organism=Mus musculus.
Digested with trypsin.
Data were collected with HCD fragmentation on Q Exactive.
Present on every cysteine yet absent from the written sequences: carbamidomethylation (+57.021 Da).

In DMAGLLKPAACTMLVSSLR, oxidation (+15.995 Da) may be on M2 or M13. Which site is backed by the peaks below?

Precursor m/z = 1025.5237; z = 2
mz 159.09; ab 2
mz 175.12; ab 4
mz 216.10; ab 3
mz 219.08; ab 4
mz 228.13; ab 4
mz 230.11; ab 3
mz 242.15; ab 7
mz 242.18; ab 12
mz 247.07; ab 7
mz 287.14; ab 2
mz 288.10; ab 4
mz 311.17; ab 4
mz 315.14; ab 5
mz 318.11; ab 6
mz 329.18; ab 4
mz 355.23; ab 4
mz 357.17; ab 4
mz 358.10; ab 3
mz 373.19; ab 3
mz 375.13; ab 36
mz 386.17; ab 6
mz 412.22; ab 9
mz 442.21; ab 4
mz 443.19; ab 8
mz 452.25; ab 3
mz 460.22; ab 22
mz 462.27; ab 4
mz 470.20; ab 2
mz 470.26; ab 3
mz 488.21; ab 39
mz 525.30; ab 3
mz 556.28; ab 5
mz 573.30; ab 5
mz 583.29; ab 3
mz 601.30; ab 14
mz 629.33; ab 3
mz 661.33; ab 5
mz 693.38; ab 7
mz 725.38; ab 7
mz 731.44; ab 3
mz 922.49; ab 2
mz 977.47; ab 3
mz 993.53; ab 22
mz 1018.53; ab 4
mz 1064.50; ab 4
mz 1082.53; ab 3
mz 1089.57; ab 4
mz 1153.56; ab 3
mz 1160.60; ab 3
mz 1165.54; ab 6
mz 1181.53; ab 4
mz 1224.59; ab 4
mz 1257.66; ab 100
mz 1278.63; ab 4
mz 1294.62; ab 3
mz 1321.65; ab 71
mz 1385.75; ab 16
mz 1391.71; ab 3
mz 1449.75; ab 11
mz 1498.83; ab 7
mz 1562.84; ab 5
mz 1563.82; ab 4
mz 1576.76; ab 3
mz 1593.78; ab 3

The ion evidence from b4+ at 375.13, b5+ at 488.21 and y12+ at 1321.65 matches a modified M13 and not a modification on M2. DMAGLLKPAACTM[Oxidation]LVSSLR, with M13 as the site.

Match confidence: very strong
Fragment ions: 1257.66 y12-CH4SO+ | 1321.65 y12+ | 488.21 b5+ | 375.13 b4+ | 993.53 precursor-CH4SO++ | 460.22 a5+ | 1385.75 y13-CH4SO+ | 601.30 b6+ | 242.18 internal LK | 1449.75 y13+ | 725.38 y13++ | 247.07 b2+ | 242.15 internal AGL | 1498.83 y14-CH4SO+ | 693.38 y13-CH4SO++ | 318.11 b3+ | 573.30 a6+ | 1562.84 y14+ | 661.33 y12++ | 175.12 y1+ | 1018.53 y9-CH4SO+ | 1089.57 y10-CH4SO+ | 219.08 a2+ | 462.27 y4+ | 355.23 internal AGLL | 1224.59 y11+ | 1153.56 y10+ | 629.33 y12-CH4SO++ | 583.29 b6-H2O+ | 373.19 internal MAGL | 1082.53 y9+ | 470.20 b5-H2O+ | 922.49 y8+